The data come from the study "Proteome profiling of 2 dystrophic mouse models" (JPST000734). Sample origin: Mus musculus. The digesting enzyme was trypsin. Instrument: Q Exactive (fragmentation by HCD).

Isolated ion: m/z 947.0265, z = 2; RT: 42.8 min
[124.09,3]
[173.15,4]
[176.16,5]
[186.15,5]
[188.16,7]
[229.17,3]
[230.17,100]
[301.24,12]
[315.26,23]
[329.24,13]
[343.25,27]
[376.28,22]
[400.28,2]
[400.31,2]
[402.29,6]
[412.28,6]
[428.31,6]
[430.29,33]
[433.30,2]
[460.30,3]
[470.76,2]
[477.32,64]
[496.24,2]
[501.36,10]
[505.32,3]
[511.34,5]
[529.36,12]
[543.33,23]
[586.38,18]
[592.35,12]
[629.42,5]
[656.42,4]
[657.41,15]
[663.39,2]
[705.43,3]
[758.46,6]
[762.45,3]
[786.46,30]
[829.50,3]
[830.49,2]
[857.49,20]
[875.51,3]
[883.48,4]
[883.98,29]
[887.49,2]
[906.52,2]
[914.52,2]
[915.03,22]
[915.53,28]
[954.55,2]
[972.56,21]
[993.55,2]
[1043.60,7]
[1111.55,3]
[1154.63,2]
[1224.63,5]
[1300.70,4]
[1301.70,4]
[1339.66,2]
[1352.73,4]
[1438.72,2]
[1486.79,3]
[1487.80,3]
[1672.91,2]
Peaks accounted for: 376.28 = y1 +K(tmt), 477.32 = y2 +T, 592.35 = y3 +D, 705.43 = y4 +I, 343.25 = b1 +(tmt)-I, 430.29 = b2 +S, 529.36 = b3 +V, 586.38 = b4 +G, 657.41 = b5 +A, 786.46 = b6 +E, 857.49 = b7 +A, 954.55 = b8 +P, 1301.70 = b11 +SM(ox)I, 460.30 = y2-17, 875.51 = y6-64, 972.56 = y7-64, 1043.60 = y8-64, 1300.70 = y11-64, 1486.79 = y13-64, 412.28 = b2-18, 511.34 = b3-18, 1352.73 = b12-64, 315.26 = a1, 402.29 = a2, 501.36 = a3, 629.42 = a5, 758.46 = a6, 829.50 = a7, 915.03 = parent-64^2, 230.17 = tag ion, 915.53 = parent-64^2 13C, 1487.80 = y13-64 13C
Possible identities:
1. (tmt)-ISVGAEAPSM(ox)IDTK(tmt) (prob. 99%)
Modified residues: a TMT 6/10/11-plex tag on the N-terminus, oxidation on M10 and a TMT 6/10/11-plex tag on K14
Chemical formula: C76[13C]8H143N17[15N]2O27S
Monoisotopic mass: 1892.0331 Da
Mass error: +2.8 ppm
Intensity explained: 76%
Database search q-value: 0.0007
Organism: Mus musculus
Residues whose order the peaks leave open: S9-M10